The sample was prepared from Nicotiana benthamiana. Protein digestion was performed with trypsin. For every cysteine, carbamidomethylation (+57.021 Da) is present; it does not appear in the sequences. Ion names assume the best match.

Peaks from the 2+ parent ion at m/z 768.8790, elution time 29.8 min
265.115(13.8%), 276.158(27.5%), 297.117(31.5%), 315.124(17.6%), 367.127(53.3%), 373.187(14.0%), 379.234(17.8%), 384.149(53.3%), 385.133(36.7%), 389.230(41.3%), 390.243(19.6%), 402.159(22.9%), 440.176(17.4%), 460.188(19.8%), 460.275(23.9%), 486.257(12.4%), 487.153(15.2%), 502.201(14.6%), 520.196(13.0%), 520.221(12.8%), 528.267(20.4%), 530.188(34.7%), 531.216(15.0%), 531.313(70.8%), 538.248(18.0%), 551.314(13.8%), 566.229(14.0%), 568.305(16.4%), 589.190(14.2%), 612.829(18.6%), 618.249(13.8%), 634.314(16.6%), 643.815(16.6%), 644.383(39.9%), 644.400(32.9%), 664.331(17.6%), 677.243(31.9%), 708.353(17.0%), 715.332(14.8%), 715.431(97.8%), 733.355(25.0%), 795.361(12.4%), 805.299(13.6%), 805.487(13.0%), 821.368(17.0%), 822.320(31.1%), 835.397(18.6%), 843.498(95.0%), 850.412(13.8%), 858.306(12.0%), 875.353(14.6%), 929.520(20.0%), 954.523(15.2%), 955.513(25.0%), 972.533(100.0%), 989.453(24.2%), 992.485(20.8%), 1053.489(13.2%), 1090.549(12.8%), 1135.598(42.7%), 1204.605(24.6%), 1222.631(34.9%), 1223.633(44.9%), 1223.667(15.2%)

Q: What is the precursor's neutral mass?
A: 1535.743 Da = 2 × (m/z − 1.00728).

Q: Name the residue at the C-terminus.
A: K, that is, lysine.

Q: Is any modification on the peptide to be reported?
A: No, nothing to report.

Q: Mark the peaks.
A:
| m/z | ion |
|---|---|
| 276.158 | y(2) |
| 460.275 | y(4) |
| 531.313 | y(5) |
| 644.400 | y(6) |
| 715.431 | y(7) |
| 843.498 | y(8) |
| 972.533 | y(9) |
| 1135.598 | y(10) |
| 568.305 | y(10)++ |
| 1222.631 | y(11) |
| 733.355 | y(13)++ |
| 315.124 | b(3) |
| 402.159 | b(4) |
| 822.320 | b(7) |
| 954.523 | y(9)-H2O |
| 955.513 | y(9)-NH3 |
| 1204.605 | y(11)-H2O |
| 297.117 | b(3)-H2O |
| 384.149 | b(4)-H2O |
| 385.133 | b(4)-NH3 |
| 677.243 | b(6)-NH3 |
| 805.299 | b(7)-NH3 |
| 875.353 | b(8)-H2O |
| 1223.633 | y(11) M+1 |

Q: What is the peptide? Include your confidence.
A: ANESYEQAIAALEK
Estimated probability: 0.99

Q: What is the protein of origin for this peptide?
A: Carbonic anhydrase (LOC104247023, A0A1U7YDQ8, Nicotiana sylvestris), residues 66 to 79 (not unique: other genes encoding it, 1).